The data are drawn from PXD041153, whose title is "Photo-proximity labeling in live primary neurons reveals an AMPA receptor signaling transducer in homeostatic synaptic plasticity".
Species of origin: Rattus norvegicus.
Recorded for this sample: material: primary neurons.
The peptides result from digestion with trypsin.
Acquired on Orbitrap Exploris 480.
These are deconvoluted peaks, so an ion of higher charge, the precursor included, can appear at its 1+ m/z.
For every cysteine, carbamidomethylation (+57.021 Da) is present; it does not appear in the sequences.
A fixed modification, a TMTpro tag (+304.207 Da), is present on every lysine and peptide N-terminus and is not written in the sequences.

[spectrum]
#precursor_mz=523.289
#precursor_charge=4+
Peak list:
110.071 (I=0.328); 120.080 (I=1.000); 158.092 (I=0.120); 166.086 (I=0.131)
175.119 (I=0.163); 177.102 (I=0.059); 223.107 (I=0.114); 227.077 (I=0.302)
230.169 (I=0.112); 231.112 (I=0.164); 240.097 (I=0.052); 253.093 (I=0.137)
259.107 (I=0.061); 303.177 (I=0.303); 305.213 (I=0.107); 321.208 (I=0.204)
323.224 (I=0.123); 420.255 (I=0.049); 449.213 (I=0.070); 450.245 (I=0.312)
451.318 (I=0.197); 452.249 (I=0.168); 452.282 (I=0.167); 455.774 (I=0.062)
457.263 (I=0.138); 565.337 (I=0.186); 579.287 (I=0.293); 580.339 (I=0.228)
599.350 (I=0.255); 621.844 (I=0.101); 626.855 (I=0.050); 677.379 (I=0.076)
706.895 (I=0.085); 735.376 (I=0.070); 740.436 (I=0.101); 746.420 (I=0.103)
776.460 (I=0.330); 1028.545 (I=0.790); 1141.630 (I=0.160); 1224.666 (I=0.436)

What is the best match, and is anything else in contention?
FQPVHDLTIGVEFGAR - 99%

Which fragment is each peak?
120.08: imm(F); 1028.55: b6; 1224.67: b8-H2O; 776.46: b4; 110.07: imm(H); 450.25: y4; 303.18: y3; 579.29: y5; 580.34: b2; 452.28: b1; 175.12: y1; 1141.63: b7; 457.26: b5(2+); 253.09: int(HD); 158.09: y1-NH3; 305.21: whole tag; 621.84: b8(2+); 706.90: b10(2+); 449.21: int(PVHD); 735.38: y7